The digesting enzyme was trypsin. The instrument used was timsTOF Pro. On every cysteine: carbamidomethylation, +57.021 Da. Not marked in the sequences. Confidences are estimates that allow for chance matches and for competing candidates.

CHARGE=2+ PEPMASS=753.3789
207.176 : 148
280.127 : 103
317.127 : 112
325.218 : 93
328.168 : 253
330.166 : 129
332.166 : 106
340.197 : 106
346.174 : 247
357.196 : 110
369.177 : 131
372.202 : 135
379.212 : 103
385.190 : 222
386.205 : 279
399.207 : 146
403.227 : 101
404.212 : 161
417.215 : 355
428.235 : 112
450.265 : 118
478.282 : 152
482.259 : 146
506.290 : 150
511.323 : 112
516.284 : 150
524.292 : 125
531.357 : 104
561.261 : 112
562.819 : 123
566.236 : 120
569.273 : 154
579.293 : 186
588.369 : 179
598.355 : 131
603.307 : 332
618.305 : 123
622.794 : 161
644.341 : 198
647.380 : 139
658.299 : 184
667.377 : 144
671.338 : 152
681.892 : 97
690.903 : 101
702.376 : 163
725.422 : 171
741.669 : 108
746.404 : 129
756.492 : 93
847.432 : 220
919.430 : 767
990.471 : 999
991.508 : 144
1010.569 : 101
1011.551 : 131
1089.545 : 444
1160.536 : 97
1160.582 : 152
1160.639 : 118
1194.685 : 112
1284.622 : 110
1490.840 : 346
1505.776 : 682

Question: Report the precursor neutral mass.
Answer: 1504.743 Da, the result of (m/z minus 1.00728) times 2.

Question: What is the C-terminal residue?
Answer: Lysine, i.e. K.

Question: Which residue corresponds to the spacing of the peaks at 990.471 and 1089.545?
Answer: The interval measures 99.074 and matches valine (V), residue mass 99.068.

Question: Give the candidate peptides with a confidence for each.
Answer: MTIAVAGCVAQAEGK
ID confidence: 99%
Other candidates: none close

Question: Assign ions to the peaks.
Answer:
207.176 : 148 [none]
280.127 : 103 [none]
317.127 : 112 [int GCV]
325.218 : 93 [none]
328.168 : 253 [b3-H2O+]
330.166 : 129 [none]
332.166 : 106 [none]
340.197 : 106 [none]
346.174 : 247 [b3+]
357.196 : 110 [none]
369.177 : 131 [none]
372.202 : 135 [none]
379.212 : 103 [none]
385.190 : 222 [none]
386.205 : 279 [y4-H2O+]
399.207 : 146 [b4-H2O+]
403.227 : 101 [none]
404.212 : 161 [y4+]
417.215 : 355 [b4+]
428.235 : 112 [none]
450.265 : 118 [none]
478.282 : 152 [none]
482.259 : 146 [none]
506.290 : 150 [none]
511.323 : 112 [none]
516.284 : 150 [b5+]
524.292 : 125 [none]
531.357 : 104 [none]
561.261 : 112 [none]
562.819 : 123 [none]
566.236 : 120 [none]
569.273 : 154 [none]
579.293 : 186 [none]
588.369 : 179 [none]
598.355 : 131 [none]
603.307 : 332 [y6+]
618.305 : 123 [none]
622.794 : 161 [none]
644.341 : 198 [b7+]
647.380 : 139 [none]
658.299 : 184 [none]
667.377 : 144 [none]
671.338 : 152 [none]
681.892 : 97 [none]
690.903 : 101 [none]
702.376 : 163 [y7+]
725.422 : 171 [none]
741.669 : 108 [none]
746.404 : 129 [none]
756.492 : 93 [none]
847.432 : 220 [none]
919.430 : 767 [y9+]
990.471 : 999 [y10+]
991.508 : 144 [none]
1010.569 : 101 [none]
1011.551 : 131 [none]
1089.545 : 444 [y11+]
1160.536 : 97 [none]
1160.582 : 152 [y12+]
1160.639 : 118 [none]
1194.685 : 112 [none]
1284.622 : 110 [b13-H2O+]
1490.840 : 346 [none]
1505.776 : 682 [none]

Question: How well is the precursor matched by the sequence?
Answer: Error in ppm: +3.6 (calculated m/z 753.3762).

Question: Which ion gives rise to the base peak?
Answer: At m/z 990.471: y10+, corresponding to the last 10 residues (AGCVAQAEGK), charge 1+.

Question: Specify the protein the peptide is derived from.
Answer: tRNA-2-methylthio-N(6)-dimethylallyladenosine synthase (miaB, A0A0H3C5U7), residues 83 to 97.